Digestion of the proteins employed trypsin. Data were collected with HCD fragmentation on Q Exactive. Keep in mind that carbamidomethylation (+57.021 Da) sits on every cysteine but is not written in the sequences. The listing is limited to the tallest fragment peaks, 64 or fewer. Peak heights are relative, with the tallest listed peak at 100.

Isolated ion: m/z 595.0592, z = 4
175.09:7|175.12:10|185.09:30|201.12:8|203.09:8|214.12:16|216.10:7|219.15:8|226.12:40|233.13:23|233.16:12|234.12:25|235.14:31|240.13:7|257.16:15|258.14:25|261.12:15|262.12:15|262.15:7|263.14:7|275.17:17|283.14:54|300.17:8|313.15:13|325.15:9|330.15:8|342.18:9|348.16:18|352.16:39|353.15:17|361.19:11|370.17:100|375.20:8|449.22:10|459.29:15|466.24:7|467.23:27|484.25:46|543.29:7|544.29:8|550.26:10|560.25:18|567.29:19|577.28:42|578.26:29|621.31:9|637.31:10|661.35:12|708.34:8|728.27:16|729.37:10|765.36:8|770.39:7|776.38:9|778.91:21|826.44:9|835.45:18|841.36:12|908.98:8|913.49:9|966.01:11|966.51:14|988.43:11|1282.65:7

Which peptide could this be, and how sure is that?
1) SPYVNFLVARPDNKDSDAIQK	near certain

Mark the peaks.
{"y2": 275.17, "y4": 459.29, "y6": 661.35, "y7": 776.38, "y13 2+": 729.37, "y14 2+": 778.91, "y15 2+": 835.45, "y16 2+": 908.98, "y17 2+": 966.01, "b2": 185.09, "b3": 348.16, "b6": 708.34, "y2-H2O": 257.16, "y2-NH3": 258.14, "y14-NH3 2+": 770.39, "y15-H2O 2+": 826.44, "b3-H2O": 330.15, "internal VNF": 361.19, "internal NFL": 375.20, "internal PYVNF": 621.31, "y17 2+ M+1": 966.51}

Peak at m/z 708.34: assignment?
m/z 708.34 is due to b6, that is, the first 6 residues (SPYVNF), charge 1+.

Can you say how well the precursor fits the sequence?
The m/z should be 595.0591 in theory, so the error is +0.1 ppm.

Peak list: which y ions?
y2, y4, y6, y7, y13, y14, y15, y16 and y17.